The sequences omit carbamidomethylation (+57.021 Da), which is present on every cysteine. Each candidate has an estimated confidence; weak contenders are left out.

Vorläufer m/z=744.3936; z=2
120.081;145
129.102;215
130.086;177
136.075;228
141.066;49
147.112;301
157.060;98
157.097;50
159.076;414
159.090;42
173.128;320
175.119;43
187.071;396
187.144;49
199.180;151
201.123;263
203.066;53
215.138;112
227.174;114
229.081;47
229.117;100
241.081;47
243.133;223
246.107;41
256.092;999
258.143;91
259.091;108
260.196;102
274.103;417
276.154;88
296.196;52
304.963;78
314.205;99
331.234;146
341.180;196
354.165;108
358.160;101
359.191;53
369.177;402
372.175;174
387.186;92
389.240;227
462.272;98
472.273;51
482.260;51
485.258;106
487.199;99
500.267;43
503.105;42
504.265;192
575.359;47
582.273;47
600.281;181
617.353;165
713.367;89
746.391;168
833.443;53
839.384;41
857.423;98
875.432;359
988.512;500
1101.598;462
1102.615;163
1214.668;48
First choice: N(deam)ASILLEELDLEK
Confidence in the match: confident, 99%
Modifications: deamidation on N1; Calculated monoisotopic mass: 1486.7767 Da; Share of listed intensity explained: 79%; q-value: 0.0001; From protein: Ankyrin repeat domain-containing protein 17 (Ankrd17, Q99NH0); Position in protein: 1451-1463; Species: Mus musculus; Observed mass: 1486.773 Da
Peaks accounted for: 256.092 b3-H2O, 988.512 y8, 1101.598 y9, 274.103 b3, 159.076 a2, 369.177 b4-H2O, 187.071 b2, 875.432 y7, 173.128 int(SI-CO), 147.112 y1, 201.123 int(SI), 389.240 y3, 243.133 int(LE), 129.102 y1-H2O, 504.265 y4, 130.086 y1-NH3, 372.175 int(LEE), 746.391 y6, 617.353 y5, 199.180 int(IL-CO), 227.174 int(IL), 215.138 int(LE-CO), 354.165 int(LEE-H2O), 259.091 int(EE), 485.258 int(LLEE), 358.160 int(ELD), 229.117 int(LD), 314.205 int(SIL), 487.199 int(EELD), 857.423 y7-H2O, 387.186 b4, 258.143 y2-H2O, 276.154 y2, 359.191 a4, 296.196 int(SIL-H2O), 472.273 a5, 482.260 b5-H2O, 241.081 int(EE-H2O), 500.267 b5, 246.107 a3

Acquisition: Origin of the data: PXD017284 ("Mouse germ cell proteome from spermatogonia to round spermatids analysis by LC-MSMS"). The sample material stems from Mus musculus. Digestion was done with trypsin. Instrument: Q Exactive HF; fragmentation: HCD.